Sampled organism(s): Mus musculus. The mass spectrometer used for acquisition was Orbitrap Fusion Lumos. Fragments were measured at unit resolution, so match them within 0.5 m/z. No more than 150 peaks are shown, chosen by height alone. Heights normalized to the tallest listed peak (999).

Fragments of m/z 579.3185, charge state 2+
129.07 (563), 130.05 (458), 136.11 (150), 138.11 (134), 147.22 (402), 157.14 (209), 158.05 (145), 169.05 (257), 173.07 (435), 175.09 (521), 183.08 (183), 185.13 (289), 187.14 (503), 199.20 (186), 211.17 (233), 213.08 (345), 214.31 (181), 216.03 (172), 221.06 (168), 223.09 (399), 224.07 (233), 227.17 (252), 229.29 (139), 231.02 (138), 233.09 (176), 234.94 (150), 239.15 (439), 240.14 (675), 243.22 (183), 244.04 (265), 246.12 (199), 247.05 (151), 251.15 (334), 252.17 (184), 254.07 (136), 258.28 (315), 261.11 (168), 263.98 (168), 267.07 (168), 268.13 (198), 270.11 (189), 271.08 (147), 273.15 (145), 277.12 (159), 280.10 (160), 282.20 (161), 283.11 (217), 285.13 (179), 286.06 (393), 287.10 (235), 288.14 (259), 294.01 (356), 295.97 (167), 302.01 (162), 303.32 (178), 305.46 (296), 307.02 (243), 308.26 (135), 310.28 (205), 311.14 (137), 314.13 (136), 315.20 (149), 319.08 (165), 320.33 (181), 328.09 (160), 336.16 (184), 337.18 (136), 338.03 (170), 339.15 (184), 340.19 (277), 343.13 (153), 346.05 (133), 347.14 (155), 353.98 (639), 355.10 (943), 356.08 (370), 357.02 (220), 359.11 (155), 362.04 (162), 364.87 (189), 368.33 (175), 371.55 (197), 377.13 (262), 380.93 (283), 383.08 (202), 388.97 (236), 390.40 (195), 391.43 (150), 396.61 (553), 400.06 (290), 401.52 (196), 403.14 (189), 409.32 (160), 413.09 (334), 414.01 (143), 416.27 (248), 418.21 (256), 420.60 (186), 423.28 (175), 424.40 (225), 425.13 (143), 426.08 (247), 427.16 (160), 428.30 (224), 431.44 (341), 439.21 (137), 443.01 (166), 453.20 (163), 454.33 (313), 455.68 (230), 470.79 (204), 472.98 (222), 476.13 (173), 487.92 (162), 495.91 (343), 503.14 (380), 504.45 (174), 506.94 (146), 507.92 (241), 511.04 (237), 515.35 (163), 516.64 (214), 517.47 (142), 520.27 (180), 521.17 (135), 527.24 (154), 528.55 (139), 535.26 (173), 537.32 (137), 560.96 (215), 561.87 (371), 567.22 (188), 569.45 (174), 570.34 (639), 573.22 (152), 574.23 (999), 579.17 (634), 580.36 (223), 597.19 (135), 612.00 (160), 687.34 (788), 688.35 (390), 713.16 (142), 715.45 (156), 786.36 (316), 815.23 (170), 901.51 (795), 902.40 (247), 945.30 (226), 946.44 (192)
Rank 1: QQDVIASK(ac)AR
Est. probability: 99%
Competing matches: none found
Modifications: acetylation on K8; Share of listed intensity explained: 19%; Bond coverage: 8 of 9; Species: Mus musculus; Precursor neutral mass: 1156.622 Da; Order not shown by the fragments: none
Matched peaks: 574.23 y5, 355.10 b3-17, 901.51 y8, 687.34 y6, 570.34 parent-18^2+, 175.09 y1, 239.15 b2-18, 688.35 y6 M+1, 503.14 y4, 786.36 y7, 416.27 y3, 902.40 y8 M+1, 246.12 y2, 567.22 b5-17, 453.20 b4-18